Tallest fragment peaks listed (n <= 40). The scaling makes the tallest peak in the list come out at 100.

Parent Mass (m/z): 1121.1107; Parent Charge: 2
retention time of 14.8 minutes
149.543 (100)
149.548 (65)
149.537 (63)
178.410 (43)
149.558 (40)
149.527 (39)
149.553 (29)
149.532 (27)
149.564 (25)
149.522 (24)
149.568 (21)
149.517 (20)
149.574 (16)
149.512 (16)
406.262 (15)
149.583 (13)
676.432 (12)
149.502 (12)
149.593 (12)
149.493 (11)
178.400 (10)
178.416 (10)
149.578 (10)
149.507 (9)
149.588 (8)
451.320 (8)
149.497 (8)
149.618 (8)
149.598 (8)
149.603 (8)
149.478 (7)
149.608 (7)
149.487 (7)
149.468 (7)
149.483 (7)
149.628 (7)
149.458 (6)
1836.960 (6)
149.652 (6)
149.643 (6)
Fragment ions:
ion	m/z
b1	406.262
y1	451.320
y3	676.432
Ranked matches:
1. (+304.21)-TPVQYSQQQNSPQK(+304.21)	0.60
Measured neutral mass: 2240.207 Da

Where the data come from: Source species: Homo sapiens. The sample: strain: HCT116; material: cell lysate; extract: soluble fraction after 48-58 °C heat gradient; multiplexed treatments: water control, O-acetyl-ADP-ribose, ADP-ribose, nicotinamide, NAD, AMP (1 mM each). Digestion protease: trypsin. For these measurements the instrument was Orbitrap Fusion Lumos and fragmentation was done by HCD.